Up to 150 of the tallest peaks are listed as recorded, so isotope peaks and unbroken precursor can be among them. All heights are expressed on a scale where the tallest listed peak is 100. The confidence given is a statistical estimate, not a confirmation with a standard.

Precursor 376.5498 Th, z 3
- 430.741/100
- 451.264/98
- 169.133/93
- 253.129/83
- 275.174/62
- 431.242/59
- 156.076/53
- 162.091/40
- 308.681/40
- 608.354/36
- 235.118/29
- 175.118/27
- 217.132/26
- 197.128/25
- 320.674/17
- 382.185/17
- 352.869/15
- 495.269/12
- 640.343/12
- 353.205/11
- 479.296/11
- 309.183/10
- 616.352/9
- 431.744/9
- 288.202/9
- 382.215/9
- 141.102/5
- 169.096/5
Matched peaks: 141.10: a2 | 156.08: y1 | 169.10: b2 | 235.12: y2-H2O | 253.13: y2 | 308.68: y5++ | 309.18: y5++ 13C | 352.87: y9+++ | 353.21: y9+++ 13C | 382.19: int(PFH) | 382.22: y6++ | 430.74: y7++ | 431.24: y7++ 13C | 431.74: y7++ 13C2 | 479.30: y4 | 495.27: int(PFHL) | 608.35: int(PFHLL) | 616.35: y5
Peptide matches:
- APVPFHLLPH (99%)
Modified residues: none; Chemical formula: C56H82N14O11; Monoisotopic mass: 1126.6287 Da; Neutral mass: 1126.628 Da; Cleavage: one end was not made by the enzyme

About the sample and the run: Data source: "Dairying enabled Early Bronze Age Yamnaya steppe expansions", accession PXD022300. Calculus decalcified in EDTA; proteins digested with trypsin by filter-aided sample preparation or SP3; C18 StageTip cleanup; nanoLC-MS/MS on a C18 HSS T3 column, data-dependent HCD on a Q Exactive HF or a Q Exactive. Sample details: organism: Homo sapiens; material: dental calculus (ancient). The peptides come from proteins digested with trypsin. Instrument: Q Exactive HF.